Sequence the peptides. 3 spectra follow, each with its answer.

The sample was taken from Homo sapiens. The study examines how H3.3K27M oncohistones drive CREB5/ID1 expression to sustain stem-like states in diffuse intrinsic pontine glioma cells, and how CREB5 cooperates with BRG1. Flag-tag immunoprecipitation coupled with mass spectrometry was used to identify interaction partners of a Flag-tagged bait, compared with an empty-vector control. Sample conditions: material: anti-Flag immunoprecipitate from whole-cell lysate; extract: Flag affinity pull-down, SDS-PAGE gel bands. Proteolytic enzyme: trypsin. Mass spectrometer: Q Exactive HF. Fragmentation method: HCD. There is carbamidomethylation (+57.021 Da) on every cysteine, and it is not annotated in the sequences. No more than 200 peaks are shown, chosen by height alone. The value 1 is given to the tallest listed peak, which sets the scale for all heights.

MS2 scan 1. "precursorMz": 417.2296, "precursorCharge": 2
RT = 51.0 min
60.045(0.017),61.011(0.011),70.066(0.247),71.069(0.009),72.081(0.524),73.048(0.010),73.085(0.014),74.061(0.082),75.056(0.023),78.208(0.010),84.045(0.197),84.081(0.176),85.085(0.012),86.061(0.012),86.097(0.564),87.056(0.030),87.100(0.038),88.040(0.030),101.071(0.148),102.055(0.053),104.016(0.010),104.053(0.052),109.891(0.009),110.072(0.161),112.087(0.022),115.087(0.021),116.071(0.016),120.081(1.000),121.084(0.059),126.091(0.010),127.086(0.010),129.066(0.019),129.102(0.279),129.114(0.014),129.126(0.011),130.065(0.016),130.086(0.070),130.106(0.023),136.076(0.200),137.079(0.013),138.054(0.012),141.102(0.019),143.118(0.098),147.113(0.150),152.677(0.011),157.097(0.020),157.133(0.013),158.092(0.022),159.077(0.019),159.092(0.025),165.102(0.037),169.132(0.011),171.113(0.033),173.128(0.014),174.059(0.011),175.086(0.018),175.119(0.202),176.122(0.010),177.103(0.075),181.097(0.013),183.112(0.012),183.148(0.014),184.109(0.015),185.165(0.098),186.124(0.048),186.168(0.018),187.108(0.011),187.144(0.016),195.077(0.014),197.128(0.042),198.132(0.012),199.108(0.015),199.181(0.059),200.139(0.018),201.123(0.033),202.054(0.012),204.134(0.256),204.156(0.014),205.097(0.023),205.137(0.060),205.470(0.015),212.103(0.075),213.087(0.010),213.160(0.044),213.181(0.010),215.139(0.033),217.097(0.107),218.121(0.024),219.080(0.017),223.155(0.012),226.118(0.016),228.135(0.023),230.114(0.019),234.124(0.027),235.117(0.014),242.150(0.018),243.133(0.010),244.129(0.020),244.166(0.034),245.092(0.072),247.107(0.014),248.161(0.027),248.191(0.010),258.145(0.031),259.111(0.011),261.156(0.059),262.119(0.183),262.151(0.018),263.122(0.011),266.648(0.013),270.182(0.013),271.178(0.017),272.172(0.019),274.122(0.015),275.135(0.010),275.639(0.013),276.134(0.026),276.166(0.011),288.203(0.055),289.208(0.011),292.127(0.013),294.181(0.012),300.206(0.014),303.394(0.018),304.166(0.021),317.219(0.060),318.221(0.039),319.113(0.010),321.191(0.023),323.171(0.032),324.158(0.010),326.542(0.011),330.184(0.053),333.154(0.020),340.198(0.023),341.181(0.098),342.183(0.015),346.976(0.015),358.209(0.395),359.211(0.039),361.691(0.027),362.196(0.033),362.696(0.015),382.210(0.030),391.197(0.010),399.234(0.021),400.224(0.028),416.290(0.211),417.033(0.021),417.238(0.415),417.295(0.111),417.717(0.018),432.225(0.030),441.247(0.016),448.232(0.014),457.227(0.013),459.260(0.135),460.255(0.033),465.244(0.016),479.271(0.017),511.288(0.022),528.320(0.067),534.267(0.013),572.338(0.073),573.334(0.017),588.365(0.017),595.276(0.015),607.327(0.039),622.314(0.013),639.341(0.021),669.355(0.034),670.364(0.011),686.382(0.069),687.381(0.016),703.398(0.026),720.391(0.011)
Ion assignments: 70.066 (imm P) | 71.069 (imm P 13C) | 74.061 (imm T) | 84.081 (imm K-17) | 85.085 (imm K-17 13C) | 86.097 (imm L/I) | 87.056 (imm N) | 87.100 (imm L/I 13C) | 120.081 (imm F) | 121.084 (imm F 13C) | 129.102 (y1-18) | 130.086 (y1-17) | 147.113 (y1) | 171.113 (internal-TP-28) | 181.097 (internal-TP-18) | 184.109 (internal-PN-28) | 187.144 (internal-IT-28) | 197.128 (internal-IT-18) | 198.132 (internal-IT-18 13C) | 199.108 (internal-TP) | 200.139 (internal-NI-28) | 212.103 (internal-PN) | 215.139 (internal-IT) | 228.135 (internal-NI) | 234.124 (a2) | 244.129 (y2-17) | 245.092 (b2-17) | 261.156 (y2) | 262.119 (b2) | 263.122 (b2 13C) | 340.198 (y3-18) | 341.181 (y3-17) | 342.183 (y3-17 13C) | 358.209 (y3) | 359.211 (y3 13C) | 441.247 (y4-18) | 459.260 (y4) | 572.338 (y5) | 669.355 (y6-17) | 670.364 (y6-17 13C) | 686.382 (y6) | 687.381 (y6 13C)
Top candidate: FNITPNK
Certainty: secure, 99%
Mass error: +0.4 ppm
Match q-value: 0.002
Protein: Nuclear receptor coactivator 7 (NCOA7, Q8NI08)
Neutral mass: 832.445 Da

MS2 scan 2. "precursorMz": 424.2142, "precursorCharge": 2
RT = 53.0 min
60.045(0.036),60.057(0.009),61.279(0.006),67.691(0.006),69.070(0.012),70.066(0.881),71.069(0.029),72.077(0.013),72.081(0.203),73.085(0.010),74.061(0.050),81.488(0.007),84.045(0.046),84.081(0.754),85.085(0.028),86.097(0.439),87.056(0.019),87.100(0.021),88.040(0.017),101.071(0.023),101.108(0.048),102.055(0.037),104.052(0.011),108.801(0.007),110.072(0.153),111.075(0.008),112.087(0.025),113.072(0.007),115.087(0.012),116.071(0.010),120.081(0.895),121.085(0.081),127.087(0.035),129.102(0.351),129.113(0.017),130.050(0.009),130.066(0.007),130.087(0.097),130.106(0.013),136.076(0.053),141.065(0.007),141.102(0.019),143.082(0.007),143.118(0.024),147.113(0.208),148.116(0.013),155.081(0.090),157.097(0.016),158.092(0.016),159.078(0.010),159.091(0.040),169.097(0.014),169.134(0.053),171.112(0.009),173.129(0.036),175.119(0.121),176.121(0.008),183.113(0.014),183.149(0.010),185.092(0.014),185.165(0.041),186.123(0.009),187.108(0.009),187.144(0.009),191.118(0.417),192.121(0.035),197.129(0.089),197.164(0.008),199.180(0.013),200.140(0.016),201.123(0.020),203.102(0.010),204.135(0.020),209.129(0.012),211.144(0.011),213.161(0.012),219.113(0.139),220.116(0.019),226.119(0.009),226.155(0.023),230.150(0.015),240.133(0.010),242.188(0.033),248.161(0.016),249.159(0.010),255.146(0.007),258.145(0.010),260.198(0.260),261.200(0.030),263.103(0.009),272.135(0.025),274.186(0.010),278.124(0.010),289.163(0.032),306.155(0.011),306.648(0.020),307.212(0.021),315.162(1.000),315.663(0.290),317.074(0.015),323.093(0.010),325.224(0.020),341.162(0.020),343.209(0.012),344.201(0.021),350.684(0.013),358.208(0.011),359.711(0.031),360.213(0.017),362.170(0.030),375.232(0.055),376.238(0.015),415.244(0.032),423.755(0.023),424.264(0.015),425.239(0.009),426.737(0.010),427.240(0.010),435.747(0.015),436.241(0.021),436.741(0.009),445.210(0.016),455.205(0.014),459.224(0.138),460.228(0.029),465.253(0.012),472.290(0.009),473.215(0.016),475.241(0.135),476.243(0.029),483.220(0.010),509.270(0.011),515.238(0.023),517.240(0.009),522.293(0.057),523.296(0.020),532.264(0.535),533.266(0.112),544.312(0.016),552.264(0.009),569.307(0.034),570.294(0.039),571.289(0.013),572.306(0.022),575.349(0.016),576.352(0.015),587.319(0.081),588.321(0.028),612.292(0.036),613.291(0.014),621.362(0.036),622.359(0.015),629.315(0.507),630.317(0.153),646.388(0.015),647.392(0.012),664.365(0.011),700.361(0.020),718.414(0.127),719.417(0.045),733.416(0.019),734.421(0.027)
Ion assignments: 70.066 (imm P) | 71.069 (imm P 13C) | 87.056 (imm N) | 112.087 (imm R-17) | 120.081 (imm F) | 121.085 (imm F 13C) | 127.087 (internal-PG-28) | 129.113 (imm R) | 141.102 (internal-AP-28) | 155.081 (internal-PG) | 158.092 (y1-17) | 159.091 (imm W) | 169.097 (internal-AP) | 175.119 (y1) | 176.121 (y1 13C) | 191.118 (a2) | 192.121 (a2 13C) | 219.113 (b2) | 220.116 (b2 13C) | 226.119 (internal-APG) | 272.135 (y2-17) | 289.163 (y2) | 306.648 (y5-17^2+) | 315.162 (y5^2+) | 315.663 (y5^2+ 13C) | 341.162 (internal-PGW) | 350.684 (y6^2+) | 455.205 (internal-PGWN) | 475.241 (y3) | 476.243 (y3 13C) | 515.238 (y4-17) | 532.264 (y4) | 533.266 (y4 13C) | 612.292 (y5-17) | 613.291 (y5-17 13C) | 629.315 (y5) | 630.317 (y5 13C) | 700.361 (y6)
Top candidate: FAPGWNR
Certainty: secure, 99%
Mass error: +0.2 ppm
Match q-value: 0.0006
Protein: RNA-binding protein 6 (RBM6, P78332)
Neutral mass: 846.414 Da

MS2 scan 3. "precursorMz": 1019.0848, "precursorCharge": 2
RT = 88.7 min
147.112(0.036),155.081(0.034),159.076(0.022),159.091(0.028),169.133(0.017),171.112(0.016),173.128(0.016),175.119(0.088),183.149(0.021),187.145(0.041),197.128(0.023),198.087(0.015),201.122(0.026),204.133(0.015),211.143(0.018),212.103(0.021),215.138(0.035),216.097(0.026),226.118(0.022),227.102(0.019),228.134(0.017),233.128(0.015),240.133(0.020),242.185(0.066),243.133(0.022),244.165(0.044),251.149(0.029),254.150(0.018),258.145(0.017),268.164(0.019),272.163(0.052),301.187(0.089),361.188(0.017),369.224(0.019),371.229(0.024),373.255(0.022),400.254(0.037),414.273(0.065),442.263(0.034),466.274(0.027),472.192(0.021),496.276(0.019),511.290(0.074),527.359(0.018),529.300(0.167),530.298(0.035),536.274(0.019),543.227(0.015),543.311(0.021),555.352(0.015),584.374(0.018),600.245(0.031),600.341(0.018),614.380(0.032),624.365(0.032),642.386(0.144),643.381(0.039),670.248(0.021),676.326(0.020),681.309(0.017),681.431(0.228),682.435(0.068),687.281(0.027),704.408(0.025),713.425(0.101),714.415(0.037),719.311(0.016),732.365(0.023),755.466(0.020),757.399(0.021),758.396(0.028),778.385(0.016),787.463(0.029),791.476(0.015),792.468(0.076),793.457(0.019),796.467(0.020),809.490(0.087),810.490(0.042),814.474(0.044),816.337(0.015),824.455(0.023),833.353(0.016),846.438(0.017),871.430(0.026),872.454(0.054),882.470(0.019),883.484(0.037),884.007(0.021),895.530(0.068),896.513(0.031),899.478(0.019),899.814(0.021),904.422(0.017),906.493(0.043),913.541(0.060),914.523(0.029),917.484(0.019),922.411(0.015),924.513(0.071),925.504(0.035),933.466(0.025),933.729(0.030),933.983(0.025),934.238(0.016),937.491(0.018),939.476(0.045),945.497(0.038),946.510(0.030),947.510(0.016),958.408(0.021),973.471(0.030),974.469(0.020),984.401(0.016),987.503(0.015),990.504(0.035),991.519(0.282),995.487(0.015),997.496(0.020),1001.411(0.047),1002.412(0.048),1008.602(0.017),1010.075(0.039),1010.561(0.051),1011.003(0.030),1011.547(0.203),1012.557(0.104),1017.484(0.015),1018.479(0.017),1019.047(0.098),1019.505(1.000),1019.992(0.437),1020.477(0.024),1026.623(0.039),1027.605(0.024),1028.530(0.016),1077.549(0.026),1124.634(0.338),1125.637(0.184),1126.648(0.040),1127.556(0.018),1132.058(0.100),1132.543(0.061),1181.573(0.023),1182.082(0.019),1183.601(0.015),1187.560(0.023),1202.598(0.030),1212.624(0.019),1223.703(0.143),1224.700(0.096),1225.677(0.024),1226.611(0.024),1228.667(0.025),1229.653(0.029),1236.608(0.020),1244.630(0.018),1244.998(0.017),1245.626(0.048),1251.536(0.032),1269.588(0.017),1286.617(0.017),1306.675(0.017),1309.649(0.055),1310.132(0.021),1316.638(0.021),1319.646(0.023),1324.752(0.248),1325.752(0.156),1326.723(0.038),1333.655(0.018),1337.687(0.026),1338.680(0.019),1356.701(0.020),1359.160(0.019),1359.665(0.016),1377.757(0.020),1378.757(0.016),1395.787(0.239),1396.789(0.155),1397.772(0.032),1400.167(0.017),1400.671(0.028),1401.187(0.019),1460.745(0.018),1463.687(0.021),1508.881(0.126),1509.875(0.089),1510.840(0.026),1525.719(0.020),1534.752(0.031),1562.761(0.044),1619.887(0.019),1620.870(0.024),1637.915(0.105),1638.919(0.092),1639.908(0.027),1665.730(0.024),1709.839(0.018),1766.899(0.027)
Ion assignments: 147.112 (y1) | 155.081 (internal-PG) | 159.076 (b2) | 171.112 (internal-GL) | 173.128 (internal-TV-28) | 201.122 (internal-TV) | 215.138 (internal-EL-28) | 226.118 (internal-QP) | 240.133 (internal-KE-18) | 242.185 (internal-LK) | 243.133 (internal-EL) | 244.165 (y2) | 254.150 (b3-18) | 258.145 (internal-KE) | 268.164 (internal-PGL) | 272.163 (b3) | 301.187 (y3) | 371.229 (internal-LKE) | 400.254 (b4) | 414.273 (y4) | 511.290 (b5-18) | 527.359 (y5) | 529.300 (b5) | 530.298 (b5 13C) | 584.374 (y6) | 624.365 (b6-18) | 642.386 (b6) | 681.431 (y7) | 682.435 (y7 13C) | 713.425 (b7) | 792.468 (y8-17) | 796.467 (b8-18) | 809.490 (y8) | 810.490 (y8 13C) | 814.474 (b8) | 895.530 (b9-18) | 896.513 (b9-17) | 906.493 (y9-18) | 913.541 (b9) | 924.513 (y9) | 1008.602 (b10-18) | 1010.075 (parent-18^2+) | 1010.561 (parent-17^2+) | 1011.547 (y10) | 1012.557 (y10 13C) | 1026.623 (b10) | 1124.634 (y11) | 1125.637 (y11 13C) | 1126.648 (y11 13C2) | 1223.703 (y12) | 1224.700 (y12 13C) | 1228.667 (b12) | 1324.752 (y13) | 1325.752 (y13 13C) | 1377.757 (y14-18) | 1378.757 (y14-18 13C) | 1395.787 (y14) | 1396.789 (y14 13C) | 1508.881 (y15) | 1509.875 (y15 13C) | 1510.840 (b15) | 1619.887 (y16-18) | 1620.870 (y16-17) | 1637.915 (y16) | 1638.919 (y16 13C) | 1639.908 (y16 13C2)
Top candidate: SALKELATVLSDQPGLLGPK
Certainty: secure, 99%
Mass error: +1.6 ppm
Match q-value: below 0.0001
Protein: Nck-associated protein 1 (NCKAP1, Q9Y2A7)
Neutral mass: 2036.155 Da